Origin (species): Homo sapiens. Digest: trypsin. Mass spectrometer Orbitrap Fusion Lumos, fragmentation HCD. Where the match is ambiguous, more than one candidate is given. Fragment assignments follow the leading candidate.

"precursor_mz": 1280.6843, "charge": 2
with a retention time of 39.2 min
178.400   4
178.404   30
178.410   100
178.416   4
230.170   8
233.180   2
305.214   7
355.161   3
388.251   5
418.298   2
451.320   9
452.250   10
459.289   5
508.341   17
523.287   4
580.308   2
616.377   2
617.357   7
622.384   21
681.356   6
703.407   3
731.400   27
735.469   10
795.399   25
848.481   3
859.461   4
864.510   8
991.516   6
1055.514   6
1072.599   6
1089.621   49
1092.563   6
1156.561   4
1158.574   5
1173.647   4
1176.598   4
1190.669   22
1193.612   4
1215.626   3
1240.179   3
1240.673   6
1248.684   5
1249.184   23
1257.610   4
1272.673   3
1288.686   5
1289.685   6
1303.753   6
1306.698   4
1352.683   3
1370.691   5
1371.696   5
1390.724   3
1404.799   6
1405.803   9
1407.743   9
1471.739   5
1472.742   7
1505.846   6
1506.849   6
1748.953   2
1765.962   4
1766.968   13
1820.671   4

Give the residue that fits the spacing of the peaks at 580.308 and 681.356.
The step is 101.048; threonine (T) has residue mass 101.048 and matches it.

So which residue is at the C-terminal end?
Lysine [K].

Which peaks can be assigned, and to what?
tag ion at 305.21, PQE internal at 355.16, y1 at 451.32, b1 at 452.25, b2-CH4SO at 459.29, y2 at 508.34, b2 at 523.29, b3 at 580.31, b4-CH4SO at 617.36, y3 at 622.38, b4 at 681.36, b5-CH4SO at 731.40, y4 at 735.47, b5 at 795.40, y5 at 864.51, b7-CH4SO at 991.52, b7 at 1055.51, y7-NH3 at 1072.60, y7 at 1089.62, b8-CH4SO at 1092.56, b8 at 1156.56, y8-NH3 at 1173.65, y8 at 1190.67, b9-CH4SO at 1193.61, precursor-CH4SO²⁺ at 1248.68, b9 at 1257.61, y9 at 1303.75, b10-CH4SO at 1306.70, b10-H2O at 1352.68, b10 at 1370.69, b10 iso1 at 1371.70, y10 at 1404.80, y10 iso1 at 1405.80, b11-CH4SO at 1407.74, b11 at 1471.74, b11 iso1 at 1472.74, y11 at 1505.85, y11 iso1 at 1506.85, y13-NH3 at 1748.95, y13 at 1765.96

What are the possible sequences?
(+304.21)-M(+15.99)AGTNPYTTITPQEINGK(+304.21), very high, 99%

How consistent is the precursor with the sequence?
Using the theoretical m/z of 1280.6823, one obtains an error of +1.6 ppm.

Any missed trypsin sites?
None.

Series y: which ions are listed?
y1, y2, y3, y4, y5, y7, y8, y9, y10, y11 and y13.

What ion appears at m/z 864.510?
Peak at m/z 864.510, assigned y5: the last 5 residues (EINGK), charge 1+.